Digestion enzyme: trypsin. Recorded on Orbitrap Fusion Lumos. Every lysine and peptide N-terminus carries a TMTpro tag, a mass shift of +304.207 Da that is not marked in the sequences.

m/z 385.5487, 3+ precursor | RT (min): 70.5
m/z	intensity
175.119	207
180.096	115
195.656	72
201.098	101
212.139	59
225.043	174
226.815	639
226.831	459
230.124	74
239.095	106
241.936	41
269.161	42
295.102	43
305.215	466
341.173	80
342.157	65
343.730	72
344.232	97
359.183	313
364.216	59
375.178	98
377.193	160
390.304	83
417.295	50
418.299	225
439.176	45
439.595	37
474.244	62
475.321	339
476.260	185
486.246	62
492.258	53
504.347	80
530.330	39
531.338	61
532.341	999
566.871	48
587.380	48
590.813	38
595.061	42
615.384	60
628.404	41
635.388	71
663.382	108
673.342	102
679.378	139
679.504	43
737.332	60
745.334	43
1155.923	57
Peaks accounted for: 175.119 (y1+ +R) | 377.193 (y2+ +W(ox)) | 476.260 (y3+ +V) | 737.332 (y6+ +GGM(ox)) | 418.299 (b1+ +L) | 475.321 (b2+ +G) | 532.341 (b3+ +G) | 679.378 (b4+ +M(ox)) | 359.183 (y2-H2O+) | 230.124 (y3-NH3++) | 673.342 (y6-CH4SO+) | 390.304 (a1+) | 504.347 (a3+) | 364.216 (prec-CH4SO+++) | 305.215 (whole tag)
Top candidate: LGGM(ox)VW(ox)R
Chance of being right: 90%
Also possible: none
Mods: oxidation on M4 and oxidation on W6
Formula: C45[13C]7H84N12[15N]2O13S
Calculated mass: 1153.6239 Da
Mass error: +0.4 ppm
Explained intensity: 52%